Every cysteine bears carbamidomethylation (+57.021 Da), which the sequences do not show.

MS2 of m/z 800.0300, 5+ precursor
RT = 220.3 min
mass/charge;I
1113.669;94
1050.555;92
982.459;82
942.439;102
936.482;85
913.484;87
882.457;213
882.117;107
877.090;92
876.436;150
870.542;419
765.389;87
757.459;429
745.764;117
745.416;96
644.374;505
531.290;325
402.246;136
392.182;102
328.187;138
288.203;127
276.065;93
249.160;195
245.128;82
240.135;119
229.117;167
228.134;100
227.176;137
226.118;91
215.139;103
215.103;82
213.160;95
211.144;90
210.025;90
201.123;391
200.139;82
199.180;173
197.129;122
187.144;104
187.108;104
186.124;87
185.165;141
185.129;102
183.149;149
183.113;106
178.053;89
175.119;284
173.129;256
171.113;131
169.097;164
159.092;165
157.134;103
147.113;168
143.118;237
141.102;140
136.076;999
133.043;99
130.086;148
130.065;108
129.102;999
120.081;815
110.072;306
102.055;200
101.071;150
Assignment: SLLGKDVLFLKDCVGPEVEKACANPAAGSVILLENLR (probable, 90%)
Molecular formula: C176H295N47O54S2
Monoisotopic mass: 3995.1224 Da
Precursor error: -2.2 ppm
Share of listed intensity explained: 41%
Bonds covered: 12 of 36
Source protein: Phosphoglycerate kinase 1 (PGK1, P00558)
Protein positions: 87-123
Protein's organism: Homo sapiens
Precursor neutral mass: 3995.114 Da
Residues the ladder does not order: S1-L2, L3-C13, V14-E19, K20-N24, P25-A27, G28-V30
Matched peaks: y1 175.119 | y2 288.203 | y3 402.246 | y4 531.290 | y5 644.374 | y6 757.459 | y7 870.542 | y10 1113.669 | b2 201.123 | b13++ 745.416 | b19++ 1050.555 | b24+++ 882.117 | b2-H2O 183.113 | a2 173.129 | int(PAA) 240.135 | int(DVL) 328.187 | imm(E) 102.055 | imm(F) 120.081 | imm(C(cam)) 133.043 | b24+++ M+1 882.457

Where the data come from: Sample source (organism): Homo sapiens. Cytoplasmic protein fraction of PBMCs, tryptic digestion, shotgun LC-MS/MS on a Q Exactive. Recorded for this sample: material: peripheral blood mononuclear cells; treatment: inflammatory stimulation; extract: cytoplasmic protein fraction; method: Q Exactive, shotgun LC-MS/MS. The peptides come from proteins digested with trypsin. Dissociation method: HCD.